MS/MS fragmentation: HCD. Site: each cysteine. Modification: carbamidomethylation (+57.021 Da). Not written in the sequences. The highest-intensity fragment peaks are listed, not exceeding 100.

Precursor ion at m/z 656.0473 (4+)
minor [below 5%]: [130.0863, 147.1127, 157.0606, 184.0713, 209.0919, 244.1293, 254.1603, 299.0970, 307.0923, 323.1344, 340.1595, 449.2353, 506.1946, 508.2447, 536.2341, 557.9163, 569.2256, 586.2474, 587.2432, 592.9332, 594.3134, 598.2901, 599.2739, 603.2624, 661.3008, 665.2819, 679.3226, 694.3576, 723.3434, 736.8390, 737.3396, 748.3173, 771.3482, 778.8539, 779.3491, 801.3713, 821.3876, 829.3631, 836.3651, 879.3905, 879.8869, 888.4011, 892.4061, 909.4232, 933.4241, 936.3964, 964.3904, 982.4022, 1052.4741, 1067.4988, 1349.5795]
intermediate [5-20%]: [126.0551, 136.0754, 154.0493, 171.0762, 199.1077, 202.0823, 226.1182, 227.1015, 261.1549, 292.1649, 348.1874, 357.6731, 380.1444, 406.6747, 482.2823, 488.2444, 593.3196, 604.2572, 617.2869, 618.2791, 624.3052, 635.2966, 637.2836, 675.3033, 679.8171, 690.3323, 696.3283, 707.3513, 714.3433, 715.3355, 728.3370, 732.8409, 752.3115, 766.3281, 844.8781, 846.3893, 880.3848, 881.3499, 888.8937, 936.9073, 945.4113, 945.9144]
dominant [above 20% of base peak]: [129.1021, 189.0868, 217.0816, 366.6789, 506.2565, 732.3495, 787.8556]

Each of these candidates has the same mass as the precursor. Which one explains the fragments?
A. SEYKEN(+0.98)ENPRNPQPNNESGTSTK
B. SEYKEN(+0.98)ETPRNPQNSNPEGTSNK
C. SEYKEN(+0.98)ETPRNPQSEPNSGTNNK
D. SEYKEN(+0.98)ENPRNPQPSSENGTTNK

Answer: B
Matched fragment ions of the b and y series: 7 for A, 23 for B, 13 for C and 8 for D.

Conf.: 99%
Assigned peaks:
129.10  y1-H2O
130.09  y1-NH3
136.08  Y immonium
147.11  y1
184.07  int(NS-H2O)
189.09  a2
199.11  int(TP)
202.08  int(NS)
209.09  int(PE-H2O)
217.08  b2
226.12  int(PQ)
227.10  int(PE)
244.13  y2-NH3
254.16  int(PR)
261.15  y2
292.16  int(YK)
340.16  int(NPQ)
348.19  y3
357.67  y7-H2O++
366.68  y7++
380.14  b3
449.24  y4
488.24  y5-H2O
506.26  y5
508.24  b4
536.23  int(YKEN(+0.98))
586.25  int(PEGTSN)
617.29  y6-H2O
618.28  b10++
635.30  y6
637.28  b5
675.30  b11++
714.34  y7-H2O
732.35  y7
752.31  b6
778.85  b13-H2O++
779.35  b13-NH3++
787.86  b13++
829.36  y8-NH3
836.37  b14-NH3++
844.88  b14++
846.39  y8
879.39  b15-H2O++
879.89  b15-NH3++
880.38  b15-NH3++ isotope
881.35  b7
888.40  b15++
933.42  y9
936.91  b16-NH3++
945.41  b16++
945.91  b16++ isotope
964.39  b8-H2O
982.40  b8